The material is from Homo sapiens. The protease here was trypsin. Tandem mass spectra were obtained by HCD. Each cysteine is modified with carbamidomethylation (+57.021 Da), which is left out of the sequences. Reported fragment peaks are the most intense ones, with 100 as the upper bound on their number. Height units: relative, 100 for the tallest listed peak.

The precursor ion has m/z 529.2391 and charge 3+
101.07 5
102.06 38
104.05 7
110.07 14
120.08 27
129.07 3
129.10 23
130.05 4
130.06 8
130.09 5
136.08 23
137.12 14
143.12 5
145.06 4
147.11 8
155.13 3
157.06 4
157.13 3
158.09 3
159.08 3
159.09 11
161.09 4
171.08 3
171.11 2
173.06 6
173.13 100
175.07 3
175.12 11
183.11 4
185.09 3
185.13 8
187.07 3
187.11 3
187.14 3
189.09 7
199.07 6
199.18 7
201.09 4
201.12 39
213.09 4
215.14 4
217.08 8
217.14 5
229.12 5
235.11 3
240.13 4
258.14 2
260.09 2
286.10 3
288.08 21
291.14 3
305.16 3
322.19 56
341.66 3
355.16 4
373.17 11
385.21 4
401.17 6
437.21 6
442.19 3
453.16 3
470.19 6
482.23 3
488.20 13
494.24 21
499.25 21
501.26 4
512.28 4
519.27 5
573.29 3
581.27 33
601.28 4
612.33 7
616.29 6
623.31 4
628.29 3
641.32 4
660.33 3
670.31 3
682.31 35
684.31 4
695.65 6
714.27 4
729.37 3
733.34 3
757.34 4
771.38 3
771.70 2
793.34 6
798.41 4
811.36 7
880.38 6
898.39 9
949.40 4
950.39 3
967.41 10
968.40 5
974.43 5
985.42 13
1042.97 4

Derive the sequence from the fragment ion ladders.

The precursor sits at m/z 529.2391 with charge 3+, so the neutral mass is 1584.695 Da.

y series from the C-terminal end, starting value H2O + H+ (19.018):
y1 175.12: +156.10 = R
y2 322.19: +147.07 = F
y3 437.21: +115.02 = D
y4 494.24: +57.03 = G
y5 581.27: +87.03 = S
y6 682.31: +101.04 = T
y7 811.36: +129.05 = E
y8 898.39: +87.03 = S
y9 985.42: +87.03 = S
Gap between the last y ion and the whole peptide (MH+): 600.28 = a gap, not read here

b series (read from the N-terminus; start 1.007, a proton):
b2 201.12: +200.11 = tentatively L/I + S, or T + V, order unknown
b3 258.14: +57.02 = G
b4 373.17: +115.03 = D
b5 488.20: +115.03 = D
b6 601.28: +113.08 = L/I

These singly charged ions give only part of the sequence: [200.11]GDDLSSETSGDFR. L is written for L/I.

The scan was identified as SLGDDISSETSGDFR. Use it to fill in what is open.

200.11 = SL (calculated 200.116)
Peptide mass: 1584.690 Da (calculated).

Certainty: 99%
Marked peaks: a2 at 173.13; y2 at 322.19; b2 at 201.12; immonium E at 102.06; y6 at 682.31; y5 at 581.27; immonium F at 120.08; y4 at 494.24; int(GDD) at 288.08; b5 at 488.20; y9 at 985.42; b4 at 373.17; y1 at 175.12; y9-H2O at 967.41; y8 at 898.39; int(SE) at 217.08; int(TS) at 189.09; y7 at 811.36; int(LGDD) at 401.17; int(SE-H2O) at 199.07; b5-H2O at 470.19; y8-H2O at 880.38; y3 at 437.21; y7-H2O at 793.34; int(GD) at 173.06; int(DI) at 229.12; y9-NH3 at 968.40; int(LG-CO) at 143.12; int(SS-H2O) at 157.06; int(SG) at 145.06; b4-H2O at 355.16; b8-H2O at 757.34; b2-H2O at 183.11; b3-H2O at 240.13; b6 at 601.28; int(TS-CO) at 161.09; int(TS-H2O) at 171.08; y5++ at 291.14; b7-H2O at 670.31; a6 at 573.29; y2-NH3 at 305.16; int(SS) at 175.07; y6++ at 341.66; y1-NH3 at 158.09; b3 at 258.14; int(SGD) at 260.09; int(LG) at 171.11